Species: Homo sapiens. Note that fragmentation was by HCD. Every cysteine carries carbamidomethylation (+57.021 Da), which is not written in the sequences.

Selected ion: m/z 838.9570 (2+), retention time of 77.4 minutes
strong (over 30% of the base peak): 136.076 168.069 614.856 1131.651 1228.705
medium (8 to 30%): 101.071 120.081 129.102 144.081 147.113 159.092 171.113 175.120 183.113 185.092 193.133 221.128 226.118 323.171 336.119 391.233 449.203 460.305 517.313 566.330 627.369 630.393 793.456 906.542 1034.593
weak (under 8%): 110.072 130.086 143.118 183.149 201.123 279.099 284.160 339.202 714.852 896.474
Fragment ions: [(175.120, "y1"), (517.313, "y4"), (630.393, "y5"), (793.456, "y6"), (906.542, "y7"), (1034.593, "y8"), (1131.651, "y9"), (566.330, "y9 2+"), (1228.705, "y10"), (614.856, "y10 2+"), (171.113, "b2"), (449.203, "b4"), (143.118, "a2"), (226.118, "internal PQ"), (279.099, "internal YD"), (323.171, "internal PPQ"), (336.119, "internal GYD"), (339.202, "internal PQL"), (101.071, "immonium Q"), (136.076, "immonium Y")]
Best hit: LGYDPPQLYLTQLR (firm, 99%)
Mods: none; Elemental formula: C78H121N19O22; Calculated mass: 1675.8934 Da; Precursor error: +3.6 ppm; Explained intensity: 59%; Bond coverage: 9 of 13; Precursor neutral mass: 1675.899 Da